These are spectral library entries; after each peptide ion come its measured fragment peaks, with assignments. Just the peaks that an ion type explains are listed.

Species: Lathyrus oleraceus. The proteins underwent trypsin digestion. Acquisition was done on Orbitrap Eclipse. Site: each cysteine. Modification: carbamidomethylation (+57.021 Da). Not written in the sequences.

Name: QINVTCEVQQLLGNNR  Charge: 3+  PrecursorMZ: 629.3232
175.118	6	y1
214.155	12	a2
225.124	2	b2-NH3
228.134	7	internal IN
242.150	7	b2
257.124	9	internal QQ
262.085	5	internal TC
272.135	4	y2-NH3
287.159	3	y5(2+)
289.162	4	y2
290.080	8	internal CE
338.181	3	b3-H2O
339.167	16	b3-NH3
356.192	9	b3
389.148	4	internal CEV
391.129	7	internal TCE
403.206	8	y3
437.252	5	b4-H2O
438.235	9	b4-NH3
443.201	6	y4-NH3
455.261	11	b4
460.227	90	y4
463.249	3	y8-NH3(2+)
490.197	6	internal VTCE
517.209	3	internal CEVQ
538.299	7	b5-H2O
539.280	10	b5-NH3
573.311	100	y5
669.369	2	y6-NH3
686.395	58	y6
698.330	5	b6-H2O
716.340	7	b6
797.426	12	y7-NH3
814.454	53	y7
817.390	2	a7
827.370	15	b7-H2O
828.357	8	b7-NH3
845.382	38	b7
925.485	17	y8-NH3
926.444	9	b8-H2O
927.422	5	b8-NH3
942.512	36	y8
944.453	17	b8
1041.582	5	y9
1054.500	4	b9-H2O
1072.511	6	b9
1170.620	3	y10
1183.535	4	b10-NH3
1200.566	4	b10
Est. probability: 0.99

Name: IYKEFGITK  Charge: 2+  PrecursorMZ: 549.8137
84.044	5	immonium E-H2O
84.080	25	immonium K-NH3
86.096	52	immonium L/I
102.054	1	immonium E
120.080	12	immonium F
129.102	63	y1-H2O
130.086	10	y1-NH3
136.075	59	immonium Y
143.118	3	internal GI-CO
147.112	16	y1
171.113	2	internal GI
201.122	1	y4-NH3(2+)
215.139	1	internal IT
230.150	6	y2-H2O
240.134	4	internal KE-H2O
248.161	22	y2
249.160	65	a2
258.145	3	internal KE
259.107	2	internal EF-H2O
277.119	1	internal EF
277.155	10	b2
292.166	13	internal YK
334.141	3	internal EFG
361.247	3	y3
403.228	12	y7-NH3(2+)
411.741	36	y7(2+)
418.267	11	y4
419.230	5	internal FGIT
421.210	3	internal YKE
447.225	4	internal EFGI
462.240	2	internal KEFG
484.267	3	y8-H2O(2+)
493.273	51	y8(2+)
516.287	1	b4-H2O
534.294	7	b4
540.812	2	parent-H2O(2+)
547.325	6	y5-H2O
565.337	27	y5
676.369	14	y6-H2O
694.381	63	y6
710.388	2	a6
720.376	1	b6-H2O
738.387	10	b6
804.467	7	y7-H2O
805.445	2	y7-NH3
822.477	100	y7
823.469	2	a7
851.470	3	b7
967.535	2	y8-H2O
985.539	35	y8
Est. probability: 0.99

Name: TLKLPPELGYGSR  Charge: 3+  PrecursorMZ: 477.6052
136.075	17	immonium Y
158.092	8	y1-NH3
175.119	29	y1
187.144	28	a2
215.139	5	b2
245.124	3	y2-NH3
262.152	3	y2
277.189	6	b5(2+)
302.146	7	y3-NH3
319.172	28	y3
324.156	15	internal PPE
325.715	5	b6(2+)
343.234	4	b3
437.239	4	internal LPPE
438.308	7	b4-H2O
439.723	3	y8(2+)
456.318	22	b4
479.244	3	y9-H2O(2+)
482.236	24	y4
488.249	17	y9(2+)
522.232	5	y5-NH3
539.257	100	y5
553.371	14	b5
652.341	38	y6
751.469	5	a7
761.451	4	b7-H2O
763.373	9	y7-H2O
779.465	25	b7
781.382	10	y7
878.433	8	y8
975.484	5	y9
Est. probability: 0.99

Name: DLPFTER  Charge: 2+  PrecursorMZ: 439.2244
84.044	3	immonium E-H2O
86.096	13	immonium L/I
102.055	2	immonium E
112.087	1	immonium R-NH3
120.081	5	immonium F
158.092	3	y1-NH3
175.119	19	y1
201.123	100	a2
217.134	26	internal PF-CO
229.118	5	b2
231.098	2	internal TE
245.129	8	internal PF
287.136	1	y2-NH3
304.161	3	y2
316.164	9	y5-H2O(2+)
325.169	67	y5(2+)
328.167	1	internal PFT-H2O
346.176	3	internal PFT
388.182	4	y3-NH3
405.209	42	y3
475.218	2	internal PFTE
534.267	5	y4-H2O
535.253	2	y4-NH3
552.277	73	y4
631.324	3	y5-H2O
632.303	5	y5-NH3
649.329	95	y5
Est. probability: 0.99